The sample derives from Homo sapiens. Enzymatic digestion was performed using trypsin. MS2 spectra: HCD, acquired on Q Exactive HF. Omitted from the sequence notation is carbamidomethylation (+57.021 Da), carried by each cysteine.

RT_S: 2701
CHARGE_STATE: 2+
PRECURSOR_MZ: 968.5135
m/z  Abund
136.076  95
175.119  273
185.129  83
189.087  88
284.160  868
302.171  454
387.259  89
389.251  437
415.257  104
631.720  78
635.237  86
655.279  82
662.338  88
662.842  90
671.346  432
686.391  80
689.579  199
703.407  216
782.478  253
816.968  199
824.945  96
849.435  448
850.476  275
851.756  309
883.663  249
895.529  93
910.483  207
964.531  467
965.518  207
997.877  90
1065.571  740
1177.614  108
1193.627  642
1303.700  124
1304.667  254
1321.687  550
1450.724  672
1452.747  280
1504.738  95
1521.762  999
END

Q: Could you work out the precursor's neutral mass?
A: Evaluating 2 × (m/z − 1.00728) gives 1935.012 Da.

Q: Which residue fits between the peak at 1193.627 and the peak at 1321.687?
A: Gap: 128.060 | Match: glutamine (Q) | Residue mass: 128.059

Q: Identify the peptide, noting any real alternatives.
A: TSLIAEQQTNFNTVLTR (99%)

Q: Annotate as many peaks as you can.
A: y1 175.119 | internal IA 185.129 | b2 189.087 | b3-18 284.160 | b3 302.171 | a4 387.259 | y3 389.251 | b4 415.257 | y6-17 686.391 | y6 703.407 | y7 850.476 | y8 964.531 | y9 1065.571 | y10 1193.627 | y11-17 1304.667 | y11 1321.687 | y12 1450.724 | y13-17 1504.738 | y13 1521.762